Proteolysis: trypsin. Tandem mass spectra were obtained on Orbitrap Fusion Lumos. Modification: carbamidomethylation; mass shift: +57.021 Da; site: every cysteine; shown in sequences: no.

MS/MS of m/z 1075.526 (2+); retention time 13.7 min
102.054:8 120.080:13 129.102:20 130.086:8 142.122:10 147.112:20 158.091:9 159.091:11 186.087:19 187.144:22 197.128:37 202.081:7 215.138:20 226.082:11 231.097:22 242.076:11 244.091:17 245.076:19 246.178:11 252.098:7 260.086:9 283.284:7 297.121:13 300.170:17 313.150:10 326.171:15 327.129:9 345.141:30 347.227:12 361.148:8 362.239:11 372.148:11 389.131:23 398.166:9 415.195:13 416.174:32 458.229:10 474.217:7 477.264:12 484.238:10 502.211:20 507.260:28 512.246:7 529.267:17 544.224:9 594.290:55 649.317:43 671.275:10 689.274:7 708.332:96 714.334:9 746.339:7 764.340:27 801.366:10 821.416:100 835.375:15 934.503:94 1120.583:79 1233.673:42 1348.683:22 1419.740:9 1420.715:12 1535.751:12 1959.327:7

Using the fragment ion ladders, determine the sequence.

Precursor m/z 1075.526, charge 2+, neutral mass 2149.037 Da.

In the y series, reading runs from the C-terminus and begins at water plus a proton (19.018):
y1 147.112: +128.094 = K
y2 246.178: +99.066 = V
y3 347.227: +101.049 = T
y4 507.260: +160.033 = C(+57.02)
y5 594.290: +87.030 = S
y6 708.332: +114.042 = N
y7 821.416: +113.084 = L/I
y8 934.503: +113.087 = L/I
y9 1120.583: +186.080 = W
y10 1233.673: +113.090 = L/I
y11 1348.683: +115.010 = D
The whole peptide (MH+) lies 801.36 above the last y ion, matching a gap, left open

Beginning at a proton (1.007), read the b ions from the N-terminus:
b2 215.138: +214.131 = a gap (could be L/I + T, in either order)
b4 458.229: +243.091 = a gap (could be D + Q, or E + N, or G + W, in either order)
b5 529.267: +71.038 = A

From b 529.267, y 1348.683 and the neutral mass: 273.10 = a gap (could be C(+57.02) + L/I, or S + W, in either order)

Together the steps give {214.131}{243.091}A{273.10}DLWLLNSCTVK, with each open stretch written as its mass. L = Leu or Ile.

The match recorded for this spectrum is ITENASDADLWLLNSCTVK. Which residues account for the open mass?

214.131 Da is IT, whose residues add up to 214.132.
243.091 Da is EN, whose residues add up to 243.086.
273.10 Da is SDA, whose residues add up to 273.096.
Total: 2149.036 Da calculated, 2149.037 Da from the precursor.

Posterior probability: 0.99
Ions assigned: imm(E) 102.054 | y1-H2O+ 129.102 | y1-NH3+ 130.086 | y1+ 147.112 | int NA-CO 158.091 | imm(W) 159.091 | int NA 186.087 | a2+ 187.144 | b2-H2O+ 197.128 | int NS 202.081 | b2+ 215.138 | int EN-H2O 226.082 | int TE 231.097 | int EN 244.091 | y2+ 246.178 | int LW 300.170 | b3-H2O+ 326.171 | int TEN-H2O 327.129 | int TEN 345.141 | y3+ 347.227 | int SDAD 389.131 | int DLW 415.195 | int TENA 416.174 | b4+ 458.229 | y4+ 507.260 | b5+ 529.267 | y5+ 594.290 | y6+ 708.332 | y7+ 821.416 | y8+ 934.503 | y9+ 1120.583 | y10+ 1233.673 | y11+ 1348.683 | y12+ 1419.740